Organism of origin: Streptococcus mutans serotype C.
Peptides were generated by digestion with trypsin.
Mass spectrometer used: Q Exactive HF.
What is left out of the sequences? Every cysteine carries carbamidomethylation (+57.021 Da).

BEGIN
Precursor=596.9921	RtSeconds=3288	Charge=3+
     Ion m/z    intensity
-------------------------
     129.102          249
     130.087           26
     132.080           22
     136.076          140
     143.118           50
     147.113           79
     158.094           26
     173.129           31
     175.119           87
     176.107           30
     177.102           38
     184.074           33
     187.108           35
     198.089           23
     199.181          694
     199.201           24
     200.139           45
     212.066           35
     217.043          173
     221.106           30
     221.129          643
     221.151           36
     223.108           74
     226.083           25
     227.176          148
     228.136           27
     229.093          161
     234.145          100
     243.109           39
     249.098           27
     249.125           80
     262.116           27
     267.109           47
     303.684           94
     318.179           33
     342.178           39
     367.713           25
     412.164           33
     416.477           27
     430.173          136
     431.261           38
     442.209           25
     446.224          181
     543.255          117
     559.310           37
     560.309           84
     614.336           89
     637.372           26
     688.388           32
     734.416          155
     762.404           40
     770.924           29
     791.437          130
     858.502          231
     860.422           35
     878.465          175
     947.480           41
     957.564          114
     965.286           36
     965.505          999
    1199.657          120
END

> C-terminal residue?
The residue is lysine (K).

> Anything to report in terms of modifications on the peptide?
No, there is none to report.

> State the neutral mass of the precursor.
It is 1787.954 Da, since (m/z − 1.00728) × 3 gives that value.

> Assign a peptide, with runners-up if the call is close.
TFNNINQVGLKELGNK
Confidence: 99%

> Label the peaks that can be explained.
129.102 (y1-H2O), 130.087 (y1-NH3), 147.113 (y1), 221.129 (a2), 249.125 (b2), 318.179 (y3), 342.178 (internal NNI), 431.261 (y4), 560.309 (y5), 688.388 (y6), 762.404 (y14-NH3^2), 770.924 (y14^2), 858.502 (y8), 957.564 (y9), 1199.657 (y11)

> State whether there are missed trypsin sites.
Missed after K11; count 1.

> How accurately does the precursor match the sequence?
Against the calculated m/z of 596.9916, the error is +0.8 ppm.

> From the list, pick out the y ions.
y1, y3, y4, y5, y6, y8, y9, y11 and y14.